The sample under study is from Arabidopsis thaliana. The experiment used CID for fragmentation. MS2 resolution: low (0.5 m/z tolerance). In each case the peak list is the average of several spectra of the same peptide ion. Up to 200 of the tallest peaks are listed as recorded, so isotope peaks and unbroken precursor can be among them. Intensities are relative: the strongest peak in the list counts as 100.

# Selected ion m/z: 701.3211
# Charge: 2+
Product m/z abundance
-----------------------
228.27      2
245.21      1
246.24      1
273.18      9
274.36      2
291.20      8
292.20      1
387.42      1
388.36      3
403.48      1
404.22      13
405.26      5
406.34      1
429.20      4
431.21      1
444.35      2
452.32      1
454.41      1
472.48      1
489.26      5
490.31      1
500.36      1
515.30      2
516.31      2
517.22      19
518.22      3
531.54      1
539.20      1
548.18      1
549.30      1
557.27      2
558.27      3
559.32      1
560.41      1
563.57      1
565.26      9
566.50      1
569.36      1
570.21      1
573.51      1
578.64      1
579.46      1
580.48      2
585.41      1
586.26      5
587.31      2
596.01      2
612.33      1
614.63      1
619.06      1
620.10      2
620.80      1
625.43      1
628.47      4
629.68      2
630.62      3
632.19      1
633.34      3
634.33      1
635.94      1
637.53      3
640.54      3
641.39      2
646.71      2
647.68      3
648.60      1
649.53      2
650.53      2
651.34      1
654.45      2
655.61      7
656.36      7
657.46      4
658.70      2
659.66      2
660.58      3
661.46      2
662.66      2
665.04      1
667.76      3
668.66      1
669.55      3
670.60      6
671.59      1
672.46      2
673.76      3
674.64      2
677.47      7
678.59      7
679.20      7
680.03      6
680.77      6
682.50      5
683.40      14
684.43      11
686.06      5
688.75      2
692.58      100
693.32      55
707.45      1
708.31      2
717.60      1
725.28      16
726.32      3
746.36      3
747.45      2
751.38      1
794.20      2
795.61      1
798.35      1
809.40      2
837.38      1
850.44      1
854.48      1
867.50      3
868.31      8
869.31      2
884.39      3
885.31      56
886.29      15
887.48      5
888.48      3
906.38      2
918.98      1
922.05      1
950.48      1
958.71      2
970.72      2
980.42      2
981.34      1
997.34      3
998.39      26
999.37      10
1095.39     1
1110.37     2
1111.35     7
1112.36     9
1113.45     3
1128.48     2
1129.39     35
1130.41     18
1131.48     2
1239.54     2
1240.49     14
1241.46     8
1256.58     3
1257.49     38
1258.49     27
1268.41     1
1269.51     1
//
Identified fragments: 291.20 [y1 +K[iTRAQ4plex]], 405.26 [y2 +N], 565.26 [y3 +C[Carbamidomethyl]], 725.28 [y4 +C[Carbamidomethyl]], 885.31 [y5 +C[Carbamidomethyl]], 998.39 [y6 +I], 1129.39 [y7 +M], 273.18 [b1 +[iTRAQ4plex]-Q], 404.22 [b2 +M], 517.22 [b3 +I], 997.34 [b6 +C[Carbamidomethyl]C[Carbamidomethyl]C[Carbamidomethyl]], 1111.35 [b7 +N], 868.31 [y5-NH3], 1112.36 [y7-NH3], 489.26 [a3], 692.58 [p-H2O++], 406.34 [y2 isotope], 518.22 [b3 isotope], 726.32 [y4 isotope], 869.31 [y5-NH3 isotope], 886.29 [y5 isotope], 999.37 [y6 isotope], 1113.45 [y7-NH3 isotope], 1130.41 [y7 isotope]
Ranked matches:
- [iTRAQ4plex]-QMIC[Carbamidomethyl]C[Carbamidomethyl]C[Carbamidomethyl]NK[iTRAQ4plex] (secure, 99%)
Modified residues: an iTRAQ 4-plex tag on the N-terminus, carbamidomethylation on C4, carbamidomethylation on C5, carbamidomethylation on C6 and an iTRAQ 4-plex tag on K8; Calculated monoisotopic mass: 1400.6277 Da; Matched intensity: 47%; Backbone bonds with an ion: 7 of 7; Order not fixed by the main ion series: none